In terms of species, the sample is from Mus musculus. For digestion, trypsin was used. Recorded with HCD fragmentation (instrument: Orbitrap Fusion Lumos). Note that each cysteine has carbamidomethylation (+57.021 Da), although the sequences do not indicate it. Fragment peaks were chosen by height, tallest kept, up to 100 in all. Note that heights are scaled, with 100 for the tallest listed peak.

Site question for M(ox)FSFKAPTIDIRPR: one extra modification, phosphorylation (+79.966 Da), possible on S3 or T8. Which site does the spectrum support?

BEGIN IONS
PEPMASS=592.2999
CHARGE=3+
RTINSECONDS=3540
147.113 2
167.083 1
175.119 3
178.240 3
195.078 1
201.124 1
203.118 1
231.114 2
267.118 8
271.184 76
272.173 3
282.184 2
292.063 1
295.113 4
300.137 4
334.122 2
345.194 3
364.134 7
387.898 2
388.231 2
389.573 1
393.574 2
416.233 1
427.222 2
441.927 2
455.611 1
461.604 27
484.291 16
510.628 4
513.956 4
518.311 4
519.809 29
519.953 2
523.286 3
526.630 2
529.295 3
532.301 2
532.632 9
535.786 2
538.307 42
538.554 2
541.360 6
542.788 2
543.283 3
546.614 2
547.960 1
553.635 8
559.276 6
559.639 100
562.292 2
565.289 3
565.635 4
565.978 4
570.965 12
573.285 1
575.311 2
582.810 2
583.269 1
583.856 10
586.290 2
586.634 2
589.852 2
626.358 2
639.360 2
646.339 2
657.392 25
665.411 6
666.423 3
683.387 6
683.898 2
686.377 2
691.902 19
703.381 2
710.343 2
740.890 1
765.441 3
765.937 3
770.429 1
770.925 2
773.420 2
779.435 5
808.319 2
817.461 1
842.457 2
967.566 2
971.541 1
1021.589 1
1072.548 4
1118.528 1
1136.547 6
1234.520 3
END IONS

The site is S3, and the peptide is written M(ox)FS(ph)FKAPTIDIRPR. Looking at y8++ at 484.291, y9++ at 519.809 and y11++ at 657.392, the match is with S3, not with T8.

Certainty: 0.99
Matched peaks: y1 175.119, b2-CH4SO 231.114, a2 267.118, y4++ 271.184, y2 272.173, b2 295.113, b3-H3PO4 364.134, internal-PTID 427.222, y8++ 484.291, y9++ 519.809, y4 541.360, y13+++ 543.283, precursor-H3PO4+++ 559.639, precursor-CH4SO+++ 570.965, y10++ 583.856, precursor-H2O+++ 586.290, y5-NH3 639.360, y11++ 657.392, y12-H3PO4++ 691.902, b6-H3PO4 710.343, y12++ 740.890, y13-H3PO4++ 765.441, y13-H3PO4++ isotope 765.937, b6 808.319, y8 967.566, y9-NH3 1021.589, b10-H3PO4 1136.547, b10 1234.520